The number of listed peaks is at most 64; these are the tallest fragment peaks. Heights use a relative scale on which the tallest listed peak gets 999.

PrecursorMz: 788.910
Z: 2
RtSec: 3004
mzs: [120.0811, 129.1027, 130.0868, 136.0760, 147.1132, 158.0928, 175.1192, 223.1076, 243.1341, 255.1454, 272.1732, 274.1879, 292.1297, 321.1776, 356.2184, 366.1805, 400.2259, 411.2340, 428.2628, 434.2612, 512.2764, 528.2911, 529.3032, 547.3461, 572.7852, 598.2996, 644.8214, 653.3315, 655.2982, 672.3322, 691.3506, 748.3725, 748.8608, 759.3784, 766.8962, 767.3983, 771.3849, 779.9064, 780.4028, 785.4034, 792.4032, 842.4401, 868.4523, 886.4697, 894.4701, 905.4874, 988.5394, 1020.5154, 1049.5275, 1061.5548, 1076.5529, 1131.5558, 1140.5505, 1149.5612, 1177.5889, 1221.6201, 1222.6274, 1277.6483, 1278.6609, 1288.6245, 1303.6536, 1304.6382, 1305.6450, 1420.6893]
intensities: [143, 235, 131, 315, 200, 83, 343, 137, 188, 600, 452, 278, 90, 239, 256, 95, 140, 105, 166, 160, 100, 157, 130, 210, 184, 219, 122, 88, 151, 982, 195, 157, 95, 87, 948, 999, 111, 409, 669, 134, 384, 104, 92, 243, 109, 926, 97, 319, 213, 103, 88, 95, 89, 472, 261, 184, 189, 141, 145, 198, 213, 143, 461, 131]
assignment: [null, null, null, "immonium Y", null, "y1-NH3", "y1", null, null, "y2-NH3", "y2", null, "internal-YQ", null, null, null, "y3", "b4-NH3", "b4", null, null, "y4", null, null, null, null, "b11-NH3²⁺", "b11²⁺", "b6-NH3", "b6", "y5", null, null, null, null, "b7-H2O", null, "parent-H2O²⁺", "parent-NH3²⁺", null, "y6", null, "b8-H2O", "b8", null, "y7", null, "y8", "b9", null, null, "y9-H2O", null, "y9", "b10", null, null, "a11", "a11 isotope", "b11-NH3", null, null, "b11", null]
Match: TGIREDITYQQPR, 0.99
Mods: none | Calculated mass: 1575.8005 Da | Bond coverage: 9 of 12 | Protein: Alpha-ketoglutarate-dependent dioxygenase alkB homolog 3 (ALKBH3, Q96Q83) | Position in protein: 119-131 | Species: Homo sapiens | Observed mass: 1575.805 Da

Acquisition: Source organism: Homo sapiens. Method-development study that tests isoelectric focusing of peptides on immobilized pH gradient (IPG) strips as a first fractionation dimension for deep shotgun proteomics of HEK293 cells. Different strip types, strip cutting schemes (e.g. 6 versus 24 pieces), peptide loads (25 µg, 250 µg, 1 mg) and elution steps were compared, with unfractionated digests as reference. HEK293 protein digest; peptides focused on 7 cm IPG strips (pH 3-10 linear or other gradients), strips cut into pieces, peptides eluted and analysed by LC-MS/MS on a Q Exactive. Experimental condition: run type: fraction series; strain: HEK293; material: cells; dose: 250 µg peptide; fraction: 04. Enzymatic digestion was performed using trypsin. For these spectra the fragmentation method was HCD.